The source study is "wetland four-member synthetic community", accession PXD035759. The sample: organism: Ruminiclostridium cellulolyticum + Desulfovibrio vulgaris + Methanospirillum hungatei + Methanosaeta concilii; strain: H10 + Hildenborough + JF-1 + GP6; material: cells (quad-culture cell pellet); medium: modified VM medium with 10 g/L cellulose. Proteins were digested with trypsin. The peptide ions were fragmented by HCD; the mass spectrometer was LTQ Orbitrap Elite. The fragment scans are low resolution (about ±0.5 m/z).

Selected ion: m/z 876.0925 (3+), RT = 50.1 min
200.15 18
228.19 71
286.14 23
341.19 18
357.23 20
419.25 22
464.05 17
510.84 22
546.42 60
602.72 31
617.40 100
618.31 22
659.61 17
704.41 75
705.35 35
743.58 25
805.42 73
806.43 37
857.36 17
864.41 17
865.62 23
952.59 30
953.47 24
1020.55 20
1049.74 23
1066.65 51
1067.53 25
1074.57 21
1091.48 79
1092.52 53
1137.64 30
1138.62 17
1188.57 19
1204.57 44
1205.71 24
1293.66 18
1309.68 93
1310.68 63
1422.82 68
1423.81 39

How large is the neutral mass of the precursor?
Computed: 2625.256 Da. Method: (m/z − 1.00728) × 3.

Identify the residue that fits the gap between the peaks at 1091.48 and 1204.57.
Taking the difference yields 113.09, in agreement with leucine or isoleucine (L/I), residue mass 113.08.

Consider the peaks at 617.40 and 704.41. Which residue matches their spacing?
The peaks are 87.01 apart, matching serine (S) with residue mass 87.03.

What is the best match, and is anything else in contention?
INLTDADYNAIIGDANFTSPTGTNK [high, 99%]

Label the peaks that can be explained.
a2 at 200.15, b2 at 228.19, b3 at 341.19, y4 at 419.25, b9 2+ at 510.84, b10 2+ at 546.42, y6 at 617.40, y6 13C at 618.31, b12 2+ at 659.61, y7 at 704.41, y7 13C at 705.35, y8 at 805.42, y8 13C at 806.43, y9 at 952.59, b9 at 1020.55, y10 at 1066.65, y10 13C at 1067.53, b10-NH3 at 1074.57, b10 at 1091.48, b10 13C at 1092.52, y11 at 1137.64, y11 13C at 1138.62, b11 at 1204.57, b11 13C at 1205.71, y13 at 1309.68, y13 13C at 1310.68, y14 at 1422.82, y14 13C at 1423.81

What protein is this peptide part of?
S-layer domain protein (Ccel_2364, B8I5G1, Ruminiclostridium cellulolyticum), residues 959 to 983.